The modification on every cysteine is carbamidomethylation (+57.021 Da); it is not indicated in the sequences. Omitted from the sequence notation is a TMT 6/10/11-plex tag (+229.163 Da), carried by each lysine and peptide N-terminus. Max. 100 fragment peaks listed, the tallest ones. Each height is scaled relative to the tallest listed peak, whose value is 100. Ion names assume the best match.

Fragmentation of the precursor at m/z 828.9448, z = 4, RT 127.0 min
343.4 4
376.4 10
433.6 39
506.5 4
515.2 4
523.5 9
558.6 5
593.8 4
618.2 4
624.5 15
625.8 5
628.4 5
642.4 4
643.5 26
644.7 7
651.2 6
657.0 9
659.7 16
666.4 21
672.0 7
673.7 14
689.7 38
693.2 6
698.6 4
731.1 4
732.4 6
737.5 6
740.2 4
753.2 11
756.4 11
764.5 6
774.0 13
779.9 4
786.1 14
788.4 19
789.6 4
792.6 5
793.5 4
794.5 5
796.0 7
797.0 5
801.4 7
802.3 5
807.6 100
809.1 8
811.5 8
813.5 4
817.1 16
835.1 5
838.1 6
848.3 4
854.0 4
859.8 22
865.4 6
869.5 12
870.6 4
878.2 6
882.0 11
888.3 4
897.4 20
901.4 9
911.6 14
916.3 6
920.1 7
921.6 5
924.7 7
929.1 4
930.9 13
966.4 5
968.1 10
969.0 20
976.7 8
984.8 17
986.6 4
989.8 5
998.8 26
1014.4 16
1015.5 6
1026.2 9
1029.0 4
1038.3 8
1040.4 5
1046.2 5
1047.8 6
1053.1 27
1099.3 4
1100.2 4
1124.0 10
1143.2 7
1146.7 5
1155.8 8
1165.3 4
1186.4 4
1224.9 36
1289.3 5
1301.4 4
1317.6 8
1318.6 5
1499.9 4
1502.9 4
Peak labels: y1 +K at 376.4, y2 +F at 523.5, y3 +T at 624.5, y4 +L at 737.5, y9 at 1317.6, y9^2 at 659.7, y12^2 +TCK at 969.0, y13^2 +D at 1026.2, y15^2 +SF at 1143.2, b10^2 at 689.7, b13^2 +TCK at 998.8, b13^3 at 666.4, b16^3 +PPE at 774.0, b18^3 +EQ at 859.8, b19^3 +L at 897.4, b20^3 +T at 930.9, b14-H2O^2 at 1038.3, b6^2 or y5^2 at 433.6, y16^3 or b17^3 at 817.1, y16^2 or b17^2 at 1224.9, y9 isotope at 1318.6
Proposed peptides:
- RPPGLDYSFDTCKPPEEQLTFK 99%
Mods: only the fixed ones
Theoretical neutral mass: 3311.7469 Da
Cleavages seen: 9 of 21
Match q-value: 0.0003
Protein: Fibroblast growth factor receptor 3 (FGFR3, P22607)
Location: 571-592
Protein's organism: Homo sapiens
Measured neutral mass: 3311.750 Da
Order not shown by the fragments: R1-Y7, S8-F9, T11-K13, P14-E16, E17-Q18

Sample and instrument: Species: Homo sapiens. Sample details: run type: fraction series; material: hiPSC-derived pancreatic endocrine cells and adult pancreatic islets (mixed in TMT pool); extract: basic pH reversed-phase peptide fraction. Protease: trypsin. The spectra come from Orbitrap Fusion, and fragmentation was by CID. Low-resolution MS/MS; allow 0.5 m/z on fragment masses.